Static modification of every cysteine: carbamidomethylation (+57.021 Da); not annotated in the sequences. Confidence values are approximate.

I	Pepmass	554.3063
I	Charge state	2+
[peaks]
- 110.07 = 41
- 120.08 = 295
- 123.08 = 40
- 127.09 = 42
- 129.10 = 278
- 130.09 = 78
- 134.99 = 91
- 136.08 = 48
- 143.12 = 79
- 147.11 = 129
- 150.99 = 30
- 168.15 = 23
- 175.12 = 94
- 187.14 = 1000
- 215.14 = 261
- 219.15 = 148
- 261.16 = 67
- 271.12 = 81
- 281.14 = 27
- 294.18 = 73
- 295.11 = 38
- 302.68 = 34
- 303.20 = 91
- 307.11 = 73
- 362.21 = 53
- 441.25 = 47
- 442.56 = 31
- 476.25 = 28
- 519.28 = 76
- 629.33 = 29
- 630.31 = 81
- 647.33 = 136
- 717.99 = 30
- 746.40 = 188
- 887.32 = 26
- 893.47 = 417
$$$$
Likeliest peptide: TLFVQTDGVK
Assignment confidence: 99%
PTMs: none; Chemical formula: C50H82N12O16; Calculated mass: 1106.5972 Da; Backbone bonds with an ion: 6 of 9; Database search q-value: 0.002; Organism: Brachypodium distachyon; Measured neutral mass: 1106.598 Da
Interpreted peaks: 120.08 imm. F, 129.10 y1-H2O, 130.09 y1-NH3, 147.11 y1, 187.14 a2, 215.14 b2, 261.16 int LF, 303.20 y3, 362.21 b3, 476.25 int FVQT, 519.28 y5, 629.33 y6-H2O, 630.31 y6-NH3, 647.33 y6, 746.40 y7, 893.47 y8

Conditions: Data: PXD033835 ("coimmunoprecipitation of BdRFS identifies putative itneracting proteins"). The sample derives from Brachypodium distachyon. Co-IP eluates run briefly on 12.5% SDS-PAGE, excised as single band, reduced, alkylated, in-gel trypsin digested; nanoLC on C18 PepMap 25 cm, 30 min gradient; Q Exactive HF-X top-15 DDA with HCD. The sample: material: leaf; health: healthy; extract: co-immunoprecipitation eluate, in-gel trypsin digest. Proteins were subjected to digestion with trypsin. The peak lists were processed by MaxQuant, which moves fragments of known charge to their 1+ m/z.